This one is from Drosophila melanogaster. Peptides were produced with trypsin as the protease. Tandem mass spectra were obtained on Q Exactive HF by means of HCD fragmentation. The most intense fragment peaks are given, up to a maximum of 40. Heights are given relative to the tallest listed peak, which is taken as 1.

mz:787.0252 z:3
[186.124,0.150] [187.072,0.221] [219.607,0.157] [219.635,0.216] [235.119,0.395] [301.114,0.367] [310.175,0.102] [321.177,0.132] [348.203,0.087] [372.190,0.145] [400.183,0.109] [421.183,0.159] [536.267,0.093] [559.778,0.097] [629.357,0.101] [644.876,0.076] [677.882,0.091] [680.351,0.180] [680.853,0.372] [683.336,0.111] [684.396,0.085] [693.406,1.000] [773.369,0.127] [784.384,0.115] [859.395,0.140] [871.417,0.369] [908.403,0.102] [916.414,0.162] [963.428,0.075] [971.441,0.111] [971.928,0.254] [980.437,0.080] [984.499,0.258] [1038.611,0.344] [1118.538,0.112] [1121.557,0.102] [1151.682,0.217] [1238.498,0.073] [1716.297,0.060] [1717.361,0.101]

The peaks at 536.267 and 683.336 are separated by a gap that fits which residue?
Peak-to-peak difference 147.069; matches phenylalanine (F), residue mass 147.068.

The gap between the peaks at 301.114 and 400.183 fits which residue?
Delta = 99.069; match: valine (V) (residue mass 99.068).

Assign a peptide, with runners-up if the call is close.
GENVQNGDHSEAHLSTFSQSSK (confidence 0.99)

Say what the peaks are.
m/z 187.072: b2
m/z 301.114: b3
m/z 321.177: y3
m/z 372.190: a4
m/z 400.183: b4
m/z 536.267: y5
m/z 683.336: y6
m/z 773.369: y14^2
m/z 784.384: y7
m/z 859.395: y16^2
m/z 871.417: y8
m/z 916.414: y17^2
m/z 971.441: y18-H2O^2
m/z 971.928: y18-NH3^2
m/z 980.437: y18^2
m/z 984.499: y9
m/z 1121.557: y10
m/z 1238.498: b12